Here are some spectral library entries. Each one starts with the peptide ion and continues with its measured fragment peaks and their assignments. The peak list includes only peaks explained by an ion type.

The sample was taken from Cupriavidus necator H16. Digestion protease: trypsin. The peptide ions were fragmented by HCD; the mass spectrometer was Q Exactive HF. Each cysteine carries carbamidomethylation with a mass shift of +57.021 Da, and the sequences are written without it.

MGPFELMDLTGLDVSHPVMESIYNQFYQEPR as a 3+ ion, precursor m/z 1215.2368
* 272.172	478 = y2
* 286.122	229 = b3
* 302.150	116 = internal-GPF
* 374.171	386 = internal-PFE
* 401.214	111 = y3
* 405.195	245 = a4
* 431.192	208 = internal-GPFE
* 433.190	83 = b4
* 487.256	167 = internal-PFEL
* 529.273	102 = y4
* 534.237	83 = a5
* 544.224	169 = b5-H2O
* 562.233	272 = b5
* 647.322	100 = a6
* 657.306	107 = b6-H2O
* 675.317	310 = b6
* 692.336	188 = y5
* 733.323	118 = internal-PFELMD
* 806.353	106 = b7
* 839.404	143 = y6
* 967.463	108 = y7
* 1019.474	93 = y16++
* 1034.466	77 = b9
* 1062.993	77 = y17++
* 1063.498	141 = y8-H2O
* 1081.505	225 = y8
* 1112.528	153 = y18++
* 1170.042	112 = y19++
* 1226.585	77 = y20++
* 1244.569	356 = y9
* 1255.096	373 = y21++
* 1305.620	464 = b12
* 1357.653	90 = y10
* 1362.161	344 = y23++
* 1411.168	105 = y24-NH3++
* 1419.675	548 = y24++
* 1444.686	247 = y11
* 1476.690	111 = b26++
* 1485.197	710 = y25++
* 1533.232	108 = y26-NH3++
* 1541.739	485 = y26++
* 1573.728	176 = y12
* 1606.259	205 = y27++
* 1679.792	84 = y28++
* 1704.770	198 = y13
* 1900.892	1000 = y15
* 2037.954	89 = y16
* 2124.991	110 = y17
Confidence: high, 99%

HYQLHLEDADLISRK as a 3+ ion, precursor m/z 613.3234
* 129.102	75 = y1-H2O
* 136.076	139 = Imm-Y
* 147.113	90 = y1
* 215.139	132 = internal-LE-CO
* 243.134	71 = internal-LE
* 251.150	87 = internal-LH
* 273.135	270 = a2
* 292.129	75 = internal-YQ
* 301.130	371 = b2
* 340.169	1000 = b5++
* 390.246	240 = y3
* 396.711	311 = b6++
* 401.743	62 = y7++
* 411.177	74 = b3-H2O
* 429.189	103 = b3
* 461.232	417 = b7++
* 503.330	356 = y4
* 514.277	71 = a4
* 518.746	575 = b8++
* 542.272	437 = b4
* 554.264	146 = b9++
* 580.321	120 = y10++
* 607.321	238 = p-H2O+++
* 607.652	302 = p-NH3+++
* 616.414	401 = y5
* 648.849	172 = y11++
* 651.337	139 = a5
* 668.321	74 = b11++
* 679.331	425 = b5
* 705.388	74 = y12++
* 731.442	319 = y6
* 760.413	98 = y13-H2O++
* 760.909	196 = y13-NH3++
* 769.419	136 = y13++
* 802.479	384 = y7
* 850.951	385 = y14++
* 917.506	497 = y8
* 1028.537	116 = y9-H2O
* 1046.548	645 = y9
* 1159.630	284 = y10
* 1222.546	66 = b10
Confidence: high, 99%

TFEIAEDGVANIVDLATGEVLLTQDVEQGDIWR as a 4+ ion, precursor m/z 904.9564
* 249.123	440 = b2
* 286.140	196 = internal-GEV
* 288.119	161 = internal-TGE
* 300.155	124 = internal-DLA
* 345.140	179 = internal-TQD
* 361.200	507 = y2
* 378.165	699 = b3
* 387.187	172 = internal-TGEV
* 474.284	267 = y3
* 491.251	249 = b4
* 562.286	203 = b5
* 589.307	138 = y4
* 646.330	659 = y5
* 691.328	212 = b6
* 774.391	561 = y6
* 806.359	151 = b7
* 863.378	277 = b8
* 944.431	163 = b9-H2O
* 962.446	472 = b9
* 1002.501	451 = y8
* 1033.483	351 = b10
* 1117.529	775 = y9
* 1147.524	451 = b11
* 1228.563	127 = y10-NH3
* 1235.636	156 = y22++
* 1245.585	517 = y10
* 1260.606	248 = b12
* 1261.607	346 = b12 iso1
* 1346.632	1000 = y11
* 1459.717	572 = y12
* 1474.704	170 = b14
* 1572.799	361 = y13
Confidence: high, 99%

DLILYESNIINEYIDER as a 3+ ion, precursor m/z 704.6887
* 175.119	153 = y1
* 199.181	68 = internal-LI-CO
* 200.139	35 = internal-NI-CO
* 201.124	565 = a2
* 202.082	66 = internal-SN
* 216.098	42 = internal-NE-CO
* 227.175	77 = internal-LI
* 228.134	56 = internal-NI
* 229.118	595 = b2
* 244.093	71 = internal-NE
* 249.160	124 = internal-LY-CO
* 265.118	70 = internal-YE-CO
* 277.155	88 = internal-LY
* 293.113	98 = internal-YE
* 313.115	43 = internal-ESN-H2O
* 315.166	60 = internal-SNI
* 331.125	52 = internal-ESN
* 342.202	456 = b3
* 406.197	46 = internal-LYE
* 407.156	37 = internal-NEY
* 419.188	195 = y3
* 444.209	43 = internal-ESNI
* 455.287	122 = b4
* 494.188	44 = internal-YESN
* 532.273	214 = y4
* 618.349	58 = b5
* 695.336	386 = y5
* 747.394	53 = b6
* 816.414	39 = b7-H2O
* 824.379	206 = y6
* 921.394	124 = y7-NH3
* 930.454	38 = b8-H2O
* 938.422	1000 = y7
* 948.465	47 = b8
* 1034.480	73 = y8-NH3
* 1051.506	512 = y8
* 1061.559	107 = b9
* 1164.588	67 = y9
* 1278.630	43 = y10
* 1365.667	107 = y11
* 1494.707	42 = y12
Confidence: high, 99%